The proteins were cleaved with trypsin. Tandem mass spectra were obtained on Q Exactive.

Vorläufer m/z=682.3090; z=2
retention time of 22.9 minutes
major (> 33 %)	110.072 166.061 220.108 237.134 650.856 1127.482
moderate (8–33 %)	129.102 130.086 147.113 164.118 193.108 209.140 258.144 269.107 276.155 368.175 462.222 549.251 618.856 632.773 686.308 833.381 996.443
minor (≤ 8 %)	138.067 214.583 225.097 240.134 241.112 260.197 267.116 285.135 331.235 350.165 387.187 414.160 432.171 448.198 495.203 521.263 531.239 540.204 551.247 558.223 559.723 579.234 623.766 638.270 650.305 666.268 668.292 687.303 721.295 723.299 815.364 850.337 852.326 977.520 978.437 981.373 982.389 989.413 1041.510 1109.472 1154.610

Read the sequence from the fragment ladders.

The precursor, m/z 682.3090 with charge state 2+, has neutral mass 1362.603 Da.

y series (read from the C-terminus; start 19.018, water plus a proton):
y1 147.113: +128.095 = K
y2 276.155: +129.042 = E
y(n) 462.222: +186.067 = possibly W, or A + D, or E + G
y(n) 549.251: +87.029 = S
y(n) 686.308: +137.057 = H
y(n) 833.381: +147.073 = F
y(n) 996.443: +163.062 = Y
y(n) 1127.482: +131.039 = M
Spacing between the final y ion and MH+: 236.13 = possibly H + V

b series (read from the N-terminus; start 1.007, a proton):
b2 237.134: +236.127 = possibly H + V
b3 368.175: +131.041 = M
b4 531.239: +163.064 = Y
b6 815.364: +284.125 = possibly F + H

Partial sequence: <236.127>MYFHS<186.067>EK.

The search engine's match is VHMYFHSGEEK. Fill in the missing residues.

The gap of 236.127 is VH, calculated 236.127.
The gap of 186.067 is GE, calculated 186.064.
Whole peptide: calculated 1362.603 Da, measured 1362.603.

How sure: almost certain, 99%
Marked peaks:
147.113	y1
276.155	y2
462.222	y4
549.251	y5
686.308	y6
833.381	y7
996.443	y8
1127.482	y9
632.773	y10++
237.134	b2
368.175	b3
531.239	b4
815.364	b6
129.102	y1-H2O
130.086	y1-NH3
258.144	y2-H2O
387.187	y3-H2O
978.437	y8-H2O
1109.472	y9-H2O
623.766	y10-H2O++
350.165	b3-H2O
209.140	a2
225.097	internal HS
241.112	internal HM-CO
269.107	internal HM
285.135	internal FH
432.171	internal HMY
448.198	internal YFH
579.234	internal HMYF
110.072	imm(H)